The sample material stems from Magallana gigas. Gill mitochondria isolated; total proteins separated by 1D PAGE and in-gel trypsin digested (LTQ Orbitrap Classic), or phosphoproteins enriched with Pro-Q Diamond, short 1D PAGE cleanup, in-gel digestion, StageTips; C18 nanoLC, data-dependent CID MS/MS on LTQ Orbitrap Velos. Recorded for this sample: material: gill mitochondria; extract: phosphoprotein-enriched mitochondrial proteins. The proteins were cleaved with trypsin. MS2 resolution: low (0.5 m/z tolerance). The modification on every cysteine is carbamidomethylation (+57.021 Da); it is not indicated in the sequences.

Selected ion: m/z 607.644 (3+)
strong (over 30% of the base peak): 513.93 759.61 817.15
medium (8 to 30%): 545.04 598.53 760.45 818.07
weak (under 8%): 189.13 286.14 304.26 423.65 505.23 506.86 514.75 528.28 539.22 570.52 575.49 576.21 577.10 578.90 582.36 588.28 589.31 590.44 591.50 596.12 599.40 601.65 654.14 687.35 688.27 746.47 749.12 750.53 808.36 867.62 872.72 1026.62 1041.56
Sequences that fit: {"STDPNTFNVVEWVGKK": "90%"}
Mods: none | Intensity explained: 51% | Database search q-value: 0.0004 | Order not fixed by the main ion series: P4-N5, T6-K16
Fragment annotation: 189.13 (b2), 286.14 (b3-18), 506.86 (y13(3+)), 545.04 (y14(3+)), 588.28 (a6), 601.65 (precursor-18(3+)), 654.14 (y11(2+)), 759.61 (y13(2+)), 817.15 (y14(2+)), 867.62 (y15(2+))